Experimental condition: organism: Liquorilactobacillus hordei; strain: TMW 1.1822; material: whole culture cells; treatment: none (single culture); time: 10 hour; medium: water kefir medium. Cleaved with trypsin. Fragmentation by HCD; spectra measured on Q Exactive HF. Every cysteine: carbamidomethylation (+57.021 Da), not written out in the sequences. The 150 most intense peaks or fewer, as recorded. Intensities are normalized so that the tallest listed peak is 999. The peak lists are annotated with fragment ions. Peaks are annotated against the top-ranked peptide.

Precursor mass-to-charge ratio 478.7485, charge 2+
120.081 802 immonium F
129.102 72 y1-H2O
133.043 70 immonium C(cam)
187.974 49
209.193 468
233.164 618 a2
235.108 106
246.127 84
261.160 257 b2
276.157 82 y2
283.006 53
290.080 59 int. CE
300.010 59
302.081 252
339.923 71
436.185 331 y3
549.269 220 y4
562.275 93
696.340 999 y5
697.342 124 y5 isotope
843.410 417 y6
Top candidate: IFFLCEK
Match probability: 0.99
Alternatives: -
Modified residues: only the fixed ones; Chemical formula: C46H69N9O11S; Theoretical neutral mass: 955.4837 Da; Mass error: -1.3 ppm; Protein: Glycosyltransferase 2-like domain-containing protein (BSQ49_04350, A0A3S6QNG0); Measured neutral mass: 955.482 Da; Order taken from the database: E6-K7